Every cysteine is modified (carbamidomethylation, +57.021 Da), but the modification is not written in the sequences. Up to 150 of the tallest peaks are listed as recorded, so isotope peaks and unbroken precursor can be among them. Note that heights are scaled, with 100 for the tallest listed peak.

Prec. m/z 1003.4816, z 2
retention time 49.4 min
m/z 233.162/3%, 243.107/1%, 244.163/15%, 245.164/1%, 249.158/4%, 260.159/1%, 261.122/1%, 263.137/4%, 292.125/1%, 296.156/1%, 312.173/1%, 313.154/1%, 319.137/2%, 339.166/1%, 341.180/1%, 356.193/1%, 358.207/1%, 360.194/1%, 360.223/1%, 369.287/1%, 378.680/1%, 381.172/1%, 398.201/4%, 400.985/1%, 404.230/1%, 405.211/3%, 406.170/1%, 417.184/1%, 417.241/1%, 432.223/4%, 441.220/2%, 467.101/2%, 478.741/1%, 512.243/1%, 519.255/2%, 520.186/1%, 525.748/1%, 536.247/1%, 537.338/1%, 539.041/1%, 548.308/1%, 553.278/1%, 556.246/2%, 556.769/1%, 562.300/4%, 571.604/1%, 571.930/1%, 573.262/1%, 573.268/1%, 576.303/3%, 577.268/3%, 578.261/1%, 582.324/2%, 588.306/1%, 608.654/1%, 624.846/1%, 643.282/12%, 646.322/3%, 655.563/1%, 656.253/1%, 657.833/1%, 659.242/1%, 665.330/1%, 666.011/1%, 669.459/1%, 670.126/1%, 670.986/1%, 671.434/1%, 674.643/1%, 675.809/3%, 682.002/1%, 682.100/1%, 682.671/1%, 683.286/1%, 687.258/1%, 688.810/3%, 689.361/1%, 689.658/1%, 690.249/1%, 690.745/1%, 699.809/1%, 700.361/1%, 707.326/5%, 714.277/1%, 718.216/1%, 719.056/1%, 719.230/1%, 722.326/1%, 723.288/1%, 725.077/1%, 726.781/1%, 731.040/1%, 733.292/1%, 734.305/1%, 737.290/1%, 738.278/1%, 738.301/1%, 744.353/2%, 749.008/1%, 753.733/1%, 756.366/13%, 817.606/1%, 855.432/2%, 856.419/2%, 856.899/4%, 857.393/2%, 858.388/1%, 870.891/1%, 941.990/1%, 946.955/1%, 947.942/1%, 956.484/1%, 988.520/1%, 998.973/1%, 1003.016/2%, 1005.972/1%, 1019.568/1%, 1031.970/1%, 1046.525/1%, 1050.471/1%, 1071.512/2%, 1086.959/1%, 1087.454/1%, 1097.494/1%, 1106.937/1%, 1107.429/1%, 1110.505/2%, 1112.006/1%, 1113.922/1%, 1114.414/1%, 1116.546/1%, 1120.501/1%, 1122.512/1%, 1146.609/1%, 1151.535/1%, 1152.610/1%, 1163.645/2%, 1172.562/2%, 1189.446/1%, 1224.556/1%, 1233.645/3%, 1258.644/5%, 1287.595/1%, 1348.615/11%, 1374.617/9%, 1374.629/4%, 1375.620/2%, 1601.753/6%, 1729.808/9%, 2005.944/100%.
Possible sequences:
- LYQNISDTDTVLSDEHR: 99%
Elemental formula: C84H132N24O33; Calculated monoisotopic mass: 2004.9389 Da; Precursor mass error: +4.9 ppm; Backbone bonds with an ion: 15 of 16; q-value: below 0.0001; Source protein: Uncharacterized protein (CSP5_0703, A0A1N5TV60); Protein positions: 66-82; Protein's organism: Cuniculiplasma divulgatum; Order not fixed by the main ion series: H16-R17
Labelled peaks: y2 = 312.173, y3 = 441.220, y4 = 556.246, y5 = 643.282, y6 = 756.366, y7 = 855.432, y8 = 956.484, y8^2 = 478.741, y9 = 1071.512, y10 = 1172.562, y11 = 1287.595, y12 = 1374.617, y13^2 = 744.353, y14 = 1601.753, y15 = 1729.808, y16^2 = 946.955, b3 = 405.211, b4 = 519.255, b9 = 1050.471, b10 = 1151.535, y10-NH3^2 = 578.261, y15-NH3^2 = 856.899, a2 = 249.158, prec = 2005.944, internal-QNI = 356.193, internal-YQN = 406.170, y15-NH3^2 13C = 857.393, y12 13C = 1375.620

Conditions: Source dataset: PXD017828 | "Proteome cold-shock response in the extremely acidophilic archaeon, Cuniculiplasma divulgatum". Organism(s): Cuniculiplasma divulgatum. Digestion protease: trypsin.